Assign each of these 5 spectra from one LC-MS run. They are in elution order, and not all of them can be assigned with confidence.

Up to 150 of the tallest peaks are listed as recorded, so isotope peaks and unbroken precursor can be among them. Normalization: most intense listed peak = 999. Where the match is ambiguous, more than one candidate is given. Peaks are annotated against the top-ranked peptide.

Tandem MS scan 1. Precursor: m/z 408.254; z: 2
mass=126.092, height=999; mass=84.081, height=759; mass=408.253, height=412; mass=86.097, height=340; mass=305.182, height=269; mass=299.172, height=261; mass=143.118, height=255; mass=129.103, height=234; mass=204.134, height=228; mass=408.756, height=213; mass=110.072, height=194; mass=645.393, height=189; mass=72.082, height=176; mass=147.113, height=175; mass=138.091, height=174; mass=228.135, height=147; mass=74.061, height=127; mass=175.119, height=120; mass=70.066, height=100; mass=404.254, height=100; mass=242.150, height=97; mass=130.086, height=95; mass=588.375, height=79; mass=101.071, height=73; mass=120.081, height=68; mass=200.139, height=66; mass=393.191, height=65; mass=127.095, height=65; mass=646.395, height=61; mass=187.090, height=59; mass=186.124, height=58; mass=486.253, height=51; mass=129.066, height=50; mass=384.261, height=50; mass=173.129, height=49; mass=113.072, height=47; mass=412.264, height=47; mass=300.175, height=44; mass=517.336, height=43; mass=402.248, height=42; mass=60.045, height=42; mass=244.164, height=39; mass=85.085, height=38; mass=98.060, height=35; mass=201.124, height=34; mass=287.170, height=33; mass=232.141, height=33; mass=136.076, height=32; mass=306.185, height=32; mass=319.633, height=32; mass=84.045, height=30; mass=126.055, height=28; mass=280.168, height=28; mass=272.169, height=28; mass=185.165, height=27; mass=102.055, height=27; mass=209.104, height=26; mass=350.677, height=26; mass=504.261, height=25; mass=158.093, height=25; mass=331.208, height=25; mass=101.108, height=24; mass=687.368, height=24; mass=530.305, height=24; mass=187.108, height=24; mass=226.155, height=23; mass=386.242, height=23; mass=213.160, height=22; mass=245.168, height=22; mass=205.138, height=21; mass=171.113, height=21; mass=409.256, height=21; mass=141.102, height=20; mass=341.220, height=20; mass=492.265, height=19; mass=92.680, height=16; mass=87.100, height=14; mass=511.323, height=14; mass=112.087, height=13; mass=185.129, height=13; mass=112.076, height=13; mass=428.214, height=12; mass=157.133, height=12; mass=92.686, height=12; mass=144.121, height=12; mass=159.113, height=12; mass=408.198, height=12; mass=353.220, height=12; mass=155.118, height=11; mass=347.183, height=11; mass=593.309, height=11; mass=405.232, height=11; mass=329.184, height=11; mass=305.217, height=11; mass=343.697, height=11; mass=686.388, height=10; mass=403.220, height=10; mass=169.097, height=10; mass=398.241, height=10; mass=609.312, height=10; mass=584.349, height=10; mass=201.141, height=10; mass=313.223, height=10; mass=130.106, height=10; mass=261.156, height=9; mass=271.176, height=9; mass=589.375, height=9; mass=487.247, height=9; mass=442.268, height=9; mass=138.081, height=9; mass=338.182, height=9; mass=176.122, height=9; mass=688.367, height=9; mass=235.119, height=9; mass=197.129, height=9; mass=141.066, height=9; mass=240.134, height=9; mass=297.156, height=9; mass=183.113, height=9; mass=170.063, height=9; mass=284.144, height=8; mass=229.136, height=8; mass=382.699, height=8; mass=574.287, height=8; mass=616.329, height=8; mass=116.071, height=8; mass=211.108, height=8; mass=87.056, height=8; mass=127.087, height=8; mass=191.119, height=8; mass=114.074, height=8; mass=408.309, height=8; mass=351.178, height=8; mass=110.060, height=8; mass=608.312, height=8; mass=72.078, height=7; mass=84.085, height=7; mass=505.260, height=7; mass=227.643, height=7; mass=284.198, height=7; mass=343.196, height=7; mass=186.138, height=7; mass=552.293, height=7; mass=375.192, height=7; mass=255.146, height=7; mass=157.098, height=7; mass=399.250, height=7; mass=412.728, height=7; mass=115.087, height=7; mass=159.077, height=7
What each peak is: 147.113 y1, 204.134 y2, 305.182 y3, 404.254 y4, 517.336 y5, 588.375 y6, 645.393 y7, 228.135 b2, 299.172 b3, 511.323 b5, 129.103 y1-H2O, 130.086 y1-NH3, 186.124 y2-H2O, 187.108 y2-NH3, 287.170 y3-H2O, 386.242 y4-H2O, 211.108 b2-NH3, 143.118 a1, 200.139 a2, 271.176 a3, 399.250 precursor-H2O^2+, 408.253 precursor^2+, 242.150 internal GAI, 284.198 internal AIV, 341.220 internal GAIV, 72.082 V immonium, 74.061 T immonium, 84.081 K-NH3 immonium, 86.097 L/I immonium, 101.108 K immonium, 126.092 K(ac)-NH3 immonium, 85.085 K-NH3 immonium isotope, 87.100 L/I immonium isotope, 127.095 K(ac)-NH3 immonium isotope, 130.106 y1-H2O isotope, 144.121 a1 isotope, 201.141 a2 isotope, 205.138 y2 isotope, 229.136 b2 isotope, 300.175 b3 isotope, 306.185 y3 isotope, 408.756 precursor^2+ isotope, 409.256 precursor^2+ 2nd isotope, 589.375 y6 isotope, 646.395 y7 isotope
Match: K(ac)GAIVTGK, 90%
Cleavages seen: 7 of 7

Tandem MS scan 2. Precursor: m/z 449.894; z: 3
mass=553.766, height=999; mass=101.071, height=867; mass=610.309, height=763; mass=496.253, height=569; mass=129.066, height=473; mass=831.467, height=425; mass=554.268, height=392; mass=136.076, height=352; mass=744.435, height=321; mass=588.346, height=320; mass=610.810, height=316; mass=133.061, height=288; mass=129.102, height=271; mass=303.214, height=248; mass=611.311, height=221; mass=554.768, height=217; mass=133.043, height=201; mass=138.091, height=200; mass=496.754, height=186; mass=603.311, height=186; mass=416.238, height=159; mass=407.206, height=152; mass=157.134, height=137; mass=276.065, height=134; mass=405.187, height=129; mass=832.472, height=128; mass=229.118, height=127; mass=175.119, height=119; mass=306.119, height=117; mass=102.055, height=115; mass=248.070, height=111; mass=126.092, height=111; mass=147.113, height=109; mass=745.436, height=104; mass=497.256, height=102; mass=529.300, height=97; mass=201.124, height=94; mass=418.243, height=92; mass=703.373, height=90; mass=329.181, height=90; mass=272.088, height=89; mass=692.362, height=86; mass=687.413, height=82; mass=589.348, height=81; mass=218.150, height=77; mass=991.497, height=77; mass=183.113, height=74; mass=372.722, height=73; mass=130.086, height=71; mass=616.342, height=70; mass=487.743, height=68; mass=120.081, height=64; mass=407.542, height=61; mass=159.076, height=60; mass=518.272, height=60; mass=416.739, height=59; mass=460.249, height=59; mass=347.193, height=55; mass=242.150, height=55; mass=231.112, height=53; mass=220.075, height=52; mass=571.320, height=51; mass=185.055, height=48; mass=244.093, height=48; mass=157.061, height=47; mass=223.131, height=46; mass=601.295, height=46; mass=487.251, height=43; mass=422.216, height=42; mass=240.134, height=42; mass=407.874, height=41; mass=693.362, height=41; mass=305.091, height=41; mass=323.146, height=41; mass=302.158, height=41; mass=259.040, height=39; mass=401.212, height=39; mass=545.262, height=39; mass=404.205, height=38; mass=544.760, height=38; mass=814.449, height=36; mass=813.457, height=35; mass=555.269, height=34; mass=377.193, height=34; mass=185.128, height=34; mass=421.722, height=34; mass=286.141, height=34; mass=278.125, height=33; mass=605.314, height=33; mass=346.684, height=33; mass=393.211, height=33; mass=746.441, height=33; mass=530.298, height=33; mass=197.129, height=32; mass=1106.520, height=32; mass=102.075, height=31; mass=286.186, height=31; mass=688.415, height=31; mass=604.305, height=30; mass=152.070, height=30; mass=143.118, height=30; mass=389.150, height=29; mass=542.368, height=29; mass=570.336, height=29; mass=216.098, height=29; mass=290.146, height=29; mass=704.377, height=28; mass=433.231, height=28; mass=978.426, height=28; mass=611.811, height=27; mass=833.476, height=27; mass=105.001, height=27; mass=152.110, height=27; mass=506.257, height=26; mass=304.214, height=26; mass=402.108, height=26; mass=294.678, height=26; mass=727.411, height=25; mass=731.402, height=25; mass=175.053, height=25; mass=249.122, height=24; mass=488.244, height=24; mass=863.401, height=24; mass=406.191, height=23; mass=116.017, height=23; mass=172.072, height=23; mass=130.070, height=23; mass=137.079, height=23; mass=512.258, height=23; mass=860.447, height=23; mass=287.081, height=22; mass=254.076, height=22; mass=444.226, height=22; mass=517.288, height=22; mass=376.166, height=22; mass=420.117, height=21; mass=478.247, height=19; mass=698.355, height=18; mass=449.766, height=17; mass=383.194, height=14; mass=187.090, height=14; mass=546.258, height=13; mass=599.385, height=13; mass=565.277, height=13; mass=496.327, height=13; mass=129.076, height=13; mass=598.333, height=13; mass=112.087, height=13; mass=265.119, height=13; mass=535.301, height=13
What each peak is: 147.113 y1, 303.214 y2, 152.110 y2^2+, 418.243 y3, 588.346 y4, 294.678 y4^2+, 687.413 y5, 744.435 y6, 372.722 y6^2+, 831.467 y7, 416.238 y7^2+, 991.497 y8, 496.253 y8^2+, 1106.520 y9, 553.766 y9^2+, 610.309 y10^2+, 407.206 y10^3+, 129.066 b2, 242.150 b3, 129.102 y1-H2O, 130.086 y1-NH3, 286.186 y2-NH3, 401.212 y3-NH3, 570.336 y4-H2O, 571.320 y4-NH3, 727.411 y6-NH3, 813.457 y7-H2O, 814.449 y7-NH3, 487.251 y8-H2O^2+, 487.743 y8-NH3^2+, 544.760 y9-H2O^2+, 101.071 a2, 157.134 internal AL-CO, 185.128 internal AL, 201.124 internal LD-CO, 220.075 internal C(cam)S-CO, 229.118 internal LD, 248.070 internal C(cam)S, 276.065 internal DC(cam), 286.141 internal K(ac)D, 287.081 internal C(cam)SG-H2O, 305.091 internal C(cam)SG, 389.150 internal LDC(cam), 420.117 internal DC(cam)SG, 112.087 R-NH3 immonium, 126.092 K(ac)-NH3 immonium, 133.043 C(cam) immonium, 143.118 K(ac) immonium, 102.075 a2 isotope, 130.070 b2 isotope, 304.214 y2 isotope, 407.542 y10^3+ isotope, 407.874 y10^3+ 2nd isotope, 416.739 y7^2+ isotope, 488.244 y8-NH3^2+ isotope, 496.754 y8^2+ isotope, 497.256 y8^2+ 2nd isotope, 545.262 y9-H2O^2+ isotope, 554.268 y9^2+ isotope, 554.768 y9^2+ 2nd isotope, 555.269 y9^2+ 3rd isotope, 589.348 y4 isotope, 610.810 y10^2+ isotope, 611.311 y10^2+ 2nd isotope, 611.811 y10^2+ 3rd isotope, 688.415 y5 isotope, 745.436 y6 isotope, 746.441 y6 2nd isotope, 832.472 y7 isotope, 833.476 y7 2nd isotope
Match: GALDC(cam)SGVK(ac)DRK, 90%
Cleavages seen: 10 of 11 | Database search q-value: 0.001

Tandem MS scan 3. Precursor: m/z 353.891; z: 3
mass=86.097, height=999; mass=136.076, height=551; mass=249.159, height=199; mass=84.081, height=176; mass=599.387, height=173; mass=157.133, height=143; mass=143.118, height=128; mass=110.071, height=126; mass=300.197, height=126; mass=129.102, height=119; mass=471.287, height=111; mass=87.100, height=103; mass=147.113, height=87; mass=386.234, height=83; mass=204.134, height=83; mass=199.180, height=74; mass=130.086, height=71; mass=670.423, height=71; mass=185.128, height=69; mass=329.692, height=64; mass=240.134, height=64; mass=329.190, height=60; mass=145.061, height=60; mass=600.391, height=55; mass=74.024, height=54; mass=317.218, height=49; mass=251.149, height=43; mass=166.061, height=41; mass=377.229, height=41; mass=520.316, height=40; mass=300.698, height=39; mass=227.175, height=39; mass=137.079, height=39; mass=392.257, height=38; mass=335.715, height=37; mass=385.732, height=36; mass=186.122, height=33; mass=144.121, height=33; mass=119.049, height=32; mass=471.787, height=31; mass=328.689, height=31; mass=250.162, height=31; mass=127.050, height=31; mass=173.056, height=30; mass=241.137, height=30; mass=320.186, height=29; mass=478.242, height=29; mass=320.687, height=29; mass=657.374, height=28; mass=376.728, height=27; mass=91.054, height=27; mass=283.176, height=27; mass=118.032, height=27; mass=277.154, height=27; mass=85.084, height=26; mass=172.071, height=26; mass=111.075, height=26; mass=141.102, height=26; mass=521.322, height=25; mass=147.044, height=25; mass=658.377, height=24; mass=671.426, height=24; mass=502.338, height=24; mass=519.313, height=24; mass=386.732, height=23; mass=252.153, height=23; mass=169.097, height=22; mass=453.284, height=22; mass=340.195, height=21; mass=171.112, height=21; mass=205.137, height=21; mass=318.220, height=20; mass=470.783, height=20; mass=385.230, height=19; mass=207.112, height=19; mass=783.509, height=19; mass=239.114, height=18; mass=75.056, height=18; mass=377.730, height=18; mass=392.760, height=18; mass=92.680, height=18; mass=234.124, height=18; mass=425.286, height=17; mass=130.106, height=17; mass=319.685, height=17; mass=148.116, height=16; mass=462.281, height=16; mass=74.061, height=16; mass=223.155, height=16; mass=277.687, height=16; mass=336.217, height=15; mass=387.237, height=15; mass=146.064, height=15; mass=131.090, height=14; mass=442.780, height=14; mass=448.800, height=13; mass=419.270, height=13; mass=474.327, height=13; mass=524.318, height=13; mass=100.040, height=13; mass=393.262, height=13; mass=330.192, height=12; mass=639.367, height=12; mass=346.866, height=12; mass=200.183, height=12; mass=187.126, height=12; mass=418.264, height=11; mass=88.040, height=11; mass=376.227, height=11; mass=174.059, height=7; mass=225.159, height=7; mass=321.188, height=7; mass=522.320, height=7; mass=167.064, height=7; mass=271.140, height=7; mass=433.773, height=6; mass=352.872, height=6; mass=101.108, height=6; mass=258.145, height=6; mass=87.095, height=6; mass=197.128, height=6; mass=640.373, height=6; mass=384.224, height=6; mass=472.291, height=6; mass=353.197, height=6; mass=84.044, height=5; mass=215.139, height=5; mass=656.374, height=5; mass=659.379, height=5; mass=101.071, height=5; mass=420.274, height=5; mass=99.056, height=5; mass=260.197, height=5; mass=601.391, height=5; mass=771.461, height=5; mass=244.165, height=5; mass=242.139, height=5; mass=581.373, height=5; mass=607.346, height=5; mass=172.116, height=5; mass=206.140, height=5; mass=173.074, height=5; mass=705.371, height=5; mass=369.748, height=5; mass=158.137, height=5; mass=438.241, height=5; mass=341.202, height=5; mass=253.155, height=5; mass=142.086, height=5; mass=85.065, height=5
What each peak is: 147.113 y1, 74.061 y1^2+, 260.197 y2, 317.218 y3, 502.338 y4, 599.387 y5, 300.197 y5^2+, 670.423 y6, 335.715 y6^2+, 783.509 y7, 392.257 y7^2+, 448.800 y8^2+, 277.154 b2, 129.102 y1-H2O, 130.086 y1-NH3, 249.159 a2, 141.102 internal AP-CO, 143.118 internal GL-CO, 157.133 internal LA-CO, 169.097 internal AP, 171.112 internal GL, 185.128 internal LA, 199.180 internal IL-CO, 227.175 internal IL, 283.176 internal PK(cam), 340.195 internal PK(cam)G, 453.284 internal PK(cam)GL, 84.081 K-NH3 immonium, 86.097 L/I immonium, 101.108 K immonium, 136.076 Y immonium, 85.084 K-NH3 immonium isotope, 87.100 L/I immonium isotope, 130.106 y1-H2O isotope, 131.090 y1-NH3 isotope, 137.079 Y immonium isotope, 144.121 internal GL-CO isotope, 148.116 y1 isotope, 158.137 internal LA-CO isotope, 172.116 internal GL isotope, 200.183 internal IL-CO isotope, 250.162 a2 isotope, 300.698 y5^2+ isotope, 318.220 y3 isotope, 336.217 y6^2+ isotope, 341.202 internal PK(cam)G isotope, 392.760 y7^2+ isotope, 393.262 y7^2+ 2nd isotope, 600.391 y5 isotope, 601.391 y5 2nd isotope, 671.426 y6 isotope
Match: YILAPK(cam)GLK, 55% or YILAPK(cam)GIK, 15%

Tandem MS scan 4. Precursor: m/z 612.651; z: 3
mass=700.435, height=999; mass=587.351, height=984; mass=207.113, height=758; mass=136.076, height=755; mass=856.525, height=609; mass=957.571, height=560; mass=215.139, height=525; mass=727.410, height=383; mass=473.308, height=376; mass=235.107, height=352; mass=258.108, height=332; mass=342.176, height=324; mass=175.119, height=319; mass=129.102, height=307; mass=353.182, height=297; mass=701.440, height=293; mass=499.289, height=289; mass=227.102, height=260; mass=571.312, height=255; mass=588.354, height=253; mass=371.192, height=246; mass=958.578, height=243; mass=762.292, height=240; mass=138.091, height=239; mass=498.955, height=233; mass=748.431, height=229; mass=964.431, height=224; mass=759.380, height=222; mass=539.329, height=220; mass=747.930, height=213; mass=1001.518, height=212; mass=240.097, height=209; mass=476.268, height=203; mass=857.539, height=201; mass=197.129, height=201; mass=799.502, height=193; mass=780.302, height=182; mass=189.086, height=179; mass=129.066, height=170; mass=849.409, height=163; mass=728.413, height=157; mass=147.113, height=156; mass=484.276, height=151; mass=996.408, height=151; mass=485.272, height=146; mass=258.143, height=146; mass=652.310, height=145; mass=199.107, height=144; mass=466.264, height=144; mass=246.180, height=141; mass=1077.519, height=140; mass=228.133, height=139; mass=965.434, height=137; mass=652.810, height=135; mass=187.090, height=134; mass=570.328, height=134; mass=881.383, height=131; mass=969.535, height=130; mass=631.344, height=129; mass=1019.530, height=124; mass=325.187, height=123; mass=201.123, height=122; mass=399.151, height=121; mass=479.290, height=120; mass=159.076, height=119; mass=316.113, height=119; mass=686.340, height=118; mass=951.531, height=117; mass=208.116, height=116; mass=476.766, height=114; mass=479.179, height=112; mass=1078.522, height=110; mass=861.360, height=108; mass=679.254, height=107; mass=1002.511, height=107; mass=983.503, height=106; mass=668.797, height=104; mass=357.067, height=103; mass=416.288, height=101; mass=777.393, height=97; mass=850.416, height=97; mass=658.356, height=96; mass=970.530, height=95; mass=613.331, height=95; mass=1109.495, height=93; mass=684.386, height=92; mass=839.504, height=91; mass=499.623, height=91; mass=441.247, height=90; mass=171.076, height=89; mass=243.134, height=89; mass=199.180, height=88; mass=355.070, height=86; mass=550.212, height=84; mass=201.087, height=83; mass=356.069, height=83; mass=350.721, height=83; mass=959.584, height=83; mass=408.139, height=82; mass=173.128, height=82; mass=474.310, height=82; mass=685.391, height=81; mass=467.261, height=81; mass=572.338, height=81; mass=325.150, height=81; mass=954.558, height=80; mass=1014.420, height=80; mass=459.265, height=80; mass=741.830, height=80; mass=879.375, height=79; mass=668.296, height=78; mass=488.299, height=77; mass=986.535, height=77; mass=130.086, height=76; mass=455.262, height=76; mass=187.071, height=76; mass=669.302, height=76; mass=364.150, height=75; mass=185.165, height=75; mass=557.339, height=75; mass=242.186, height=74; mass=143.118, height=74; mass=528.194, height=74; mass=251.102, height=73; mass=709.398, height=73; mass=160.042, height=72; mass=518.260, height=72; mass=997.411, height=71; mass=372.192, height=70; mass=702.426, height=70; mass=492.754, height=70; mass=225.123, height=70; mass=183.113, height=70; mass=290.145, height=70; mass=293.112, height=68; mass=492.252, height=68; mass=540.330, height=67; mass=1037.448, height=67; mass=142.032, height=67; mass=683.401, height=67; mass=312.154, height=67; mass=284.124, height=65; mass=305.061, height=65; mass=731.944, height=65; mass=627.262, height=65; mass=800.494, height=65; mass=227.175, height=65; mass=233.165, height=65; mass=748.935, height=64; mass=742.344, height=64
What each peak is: 147.113 y1, 246.180 y2, 416.288 y3, 473.308 y4, 587.351 y5, 700.435 y6, 350.721 y6^2+, 799.502 y7, 856.525 y8, 957.571 y9, 479.290 y9^2+, 235.107 b2, 364.150 b3, 479.179 b4, 550.212 b5, 679.254 b6, 780.302 b7, 879.375 b8, 1037.448 b10, 129.102 y1-H2O, 130.086 y1-NH3, 570.328 y5-NH3, 683.401 y6-NH3, 839.504 y8-NH3, 762.292 b7-H2O, 861.360 b8-H2O, 207.113 a2, 258.143 internal VTG, 316.113 internal EDA, 342.176 internal NGK(ac), 408.139 internal YED, 441.247 internal NGK(ac)V, 455.262 internal INGK(ac), 136.076 Y immonium, 143.118 K(ac) immonium, 208.116 a2 isotope, 474.310 y4 isotope, 588.354 y5 isotope, 701.440 y6 isotope, 958.578 y9 isotope, 959.584 y9 2nd isotope
Match: AYEDAETVTGVINGK(ac)VK, 90%
Cleavages seen: 15 of 16 | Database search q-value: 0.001

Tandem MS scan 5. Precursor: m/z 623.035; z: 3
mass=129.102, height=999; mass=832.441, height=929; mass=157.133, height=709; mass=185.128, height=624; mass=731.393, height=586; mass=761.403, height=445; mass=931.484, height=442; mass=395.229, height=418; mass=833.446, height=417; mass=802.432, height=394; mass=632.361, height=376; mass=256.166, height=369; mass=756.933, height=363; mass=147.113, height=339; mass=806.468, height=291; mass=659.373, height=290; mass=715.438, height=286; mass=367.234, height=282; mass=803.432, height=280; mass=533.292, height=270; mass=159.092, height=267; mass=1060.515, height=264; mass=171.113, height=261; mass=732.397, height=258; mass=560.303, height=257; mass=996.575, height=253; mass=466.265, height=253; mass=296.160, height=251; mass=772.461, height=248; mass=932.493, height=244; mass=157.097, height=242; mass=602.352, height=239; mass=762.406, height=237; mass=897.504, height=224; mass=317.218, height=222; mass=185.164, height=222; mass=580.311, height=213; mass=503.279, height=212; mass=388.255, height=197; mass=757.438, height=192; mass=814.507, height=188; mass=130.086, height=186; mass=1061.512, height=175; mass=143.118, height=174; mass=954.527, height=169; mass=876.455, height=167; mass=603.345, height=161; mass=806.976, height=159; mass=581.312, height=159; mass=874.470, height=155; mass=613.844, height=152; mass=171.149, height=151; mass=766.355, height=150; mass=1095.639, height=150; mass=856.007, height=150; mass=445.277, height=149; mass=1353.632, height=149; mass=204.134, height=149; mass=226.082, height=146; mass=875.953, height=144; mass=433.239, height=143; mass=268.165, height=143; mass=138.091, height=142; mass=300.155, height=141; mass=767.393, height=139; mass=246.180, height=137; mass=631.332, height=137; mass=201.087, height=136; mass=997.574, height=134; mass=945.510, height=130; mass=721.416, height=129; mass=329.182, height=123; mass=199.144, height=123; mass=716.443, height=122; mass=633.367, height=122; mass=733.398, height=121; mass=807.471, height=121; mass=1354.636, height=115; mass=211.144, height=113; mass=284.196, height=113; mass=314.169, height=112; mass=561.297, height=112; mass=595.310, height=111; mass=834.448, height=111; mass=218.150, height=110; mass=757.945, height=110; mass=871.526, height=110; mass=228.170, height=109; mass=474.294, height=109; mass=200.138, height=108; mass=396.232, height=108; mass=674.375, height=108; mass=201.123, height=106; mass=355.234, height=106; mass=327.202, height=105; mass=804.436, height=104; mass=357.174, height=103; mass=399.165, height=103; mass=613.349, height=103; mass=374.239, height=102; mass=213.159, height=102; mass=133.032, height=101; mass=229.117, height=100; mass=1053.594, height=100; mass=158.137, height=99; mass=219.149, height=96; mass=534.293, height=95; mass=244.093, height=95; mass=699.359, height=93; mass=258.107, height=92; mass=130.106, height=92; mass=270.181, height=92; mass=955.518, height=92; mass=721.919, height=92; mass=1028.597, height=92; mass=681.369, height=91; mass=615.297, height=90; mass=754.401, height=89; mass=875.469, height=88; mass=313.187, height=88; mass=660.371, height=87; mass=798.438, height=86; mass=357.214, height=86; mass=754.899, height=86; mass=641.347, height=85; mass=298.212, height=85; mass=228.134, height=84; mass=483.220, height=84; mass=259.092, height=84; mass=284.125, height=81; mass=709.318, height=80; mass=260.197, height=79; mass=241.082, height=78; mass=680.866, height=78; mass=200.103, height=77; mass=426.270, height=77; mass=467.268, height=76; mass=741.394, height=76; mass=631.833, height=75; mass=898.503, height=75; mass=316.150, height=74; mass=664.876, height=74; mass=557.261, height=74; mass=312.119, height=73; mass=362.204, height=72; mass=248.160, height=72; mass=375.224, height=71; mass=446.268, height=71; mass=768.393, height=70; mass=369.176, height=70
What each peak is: 147.113 y1, 260.197 y2, 317.218 y3, 388.255 y4, 560.303 y5, 659.373 y6, 772.461 y7, 871.526 y8, 664.876 y12^2+, 721.416 y13^2+, 756.933 y14^2+, 806.468 y15^2+, 856.007 y16^2+, 157.097 b2, 256.166 b3, 355.234 b4, 426.270 b5, 897.504 b9, 996.575 b10, 1095.639 b11, 130.086 y1-NH3, 129.102 a2, 228.170 a3, 270.181 internal VVA, 284.196 internal VAI, 298.212 internal VVV, 300.155 internal AID, 314.169 internal DVV, 357.214 internal IDK, 130.106 a2 isotope, 660.371 y6 isotope, 721.919 y13^2+ isotope, 757.438 y14^2+ isotope, 757.945 y14^2+ 2nd isotope, 806.976 y15^2+ isotope, 807.471 y15^2+ 2nd isotope, 898.503 b9 isotope, 997.574 b10 isotope
Match: GVVVAIDKDVVLVD(cam)AGLK, 25% or GVVVAIDK(cam)DVVLVDAGLK, 20% or GVVVAID(cam)KDVVLVDAGLK, 10%

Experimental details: Peptides were produced with trypsin as the protease. Fragmentation mode: HCD.